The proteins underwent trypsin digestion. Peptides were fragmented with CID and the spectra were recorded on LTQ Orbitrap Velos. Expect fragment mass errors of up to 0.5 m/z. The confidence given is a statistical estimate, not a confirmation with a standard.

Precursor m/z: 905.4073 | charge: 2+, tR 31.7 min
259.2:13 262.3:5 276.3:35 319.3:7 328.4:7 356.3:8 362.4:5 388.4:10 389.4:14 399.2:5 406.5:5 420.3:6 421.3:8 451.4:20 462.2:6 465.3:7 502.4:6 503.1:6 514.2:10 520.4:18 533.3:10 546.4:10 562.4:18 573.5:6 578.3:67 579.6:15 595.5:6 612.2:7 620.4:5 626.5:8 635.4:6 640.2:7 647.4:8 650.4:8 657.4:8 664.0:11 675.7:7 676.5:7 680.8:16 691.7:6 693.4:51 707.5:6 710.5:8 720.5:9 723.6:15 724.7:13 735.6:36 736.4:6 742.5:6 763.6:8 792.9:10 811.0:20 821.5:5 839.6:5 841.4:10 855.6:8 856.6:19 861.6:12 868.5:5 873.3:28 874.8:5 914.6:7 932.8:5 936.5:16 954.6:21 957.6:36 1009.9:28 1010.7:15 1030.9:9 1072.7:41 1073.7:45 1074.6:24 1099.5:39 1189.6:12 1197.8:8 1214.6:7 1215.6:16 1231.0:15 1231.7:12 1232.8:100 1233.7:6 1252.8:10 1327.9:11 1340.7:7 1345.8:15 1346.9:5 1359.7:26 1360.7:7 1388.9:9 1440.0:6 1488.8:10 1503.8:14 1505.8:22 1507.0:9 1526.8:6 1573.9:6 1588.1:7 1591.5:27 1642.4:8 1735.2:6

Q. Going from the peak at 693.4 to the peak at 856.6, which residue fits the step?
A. The interval measures 163.2 and matches tyrosine (Y), residue mass 163.1.

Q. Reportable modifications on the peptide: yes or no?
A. Yes. To report: acetylation on the N-terminus, oxidation on M1, oxidation on M2, carbamidomethylation on C5 and an iTRAQ 8-plex tag on K11.

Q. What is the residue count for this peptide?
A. It contains 11 residues.

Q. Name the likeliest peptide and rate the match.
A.
  (+42.01)-M(+15.99)M(+15.99)QIC(+57.02)DTYNQK(+304.21) | almost certain

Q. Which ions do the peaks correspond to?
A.
mz,ion
451.4,y1
465.3,b3
562.4,y2-NH3
578.3,b4
693.4,y3
811.0,y10++
839.6,y4-NH3
856.6,y4
936.5,b7-H2O
957.6,y5
1072.7,y6
1099.5,b8-H2O
1215.6,y7-NH3
1231.7,b9
1232.8,y7
1233.7,y7 isotope
1345.8,y8
1346.9,y8 isotope
1359.7,b10
1360.7,b10 isotope

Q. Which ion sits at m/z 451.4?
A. m/z 451.4 = y1; the last residue (K), charge 1+.

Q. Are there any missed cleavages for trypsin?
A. None present.

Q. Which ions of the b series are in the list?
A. b3, b4, b9 and b10.

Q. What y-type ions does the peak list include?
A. y1, y3, y4, y5, y6, y7, y8 and y10.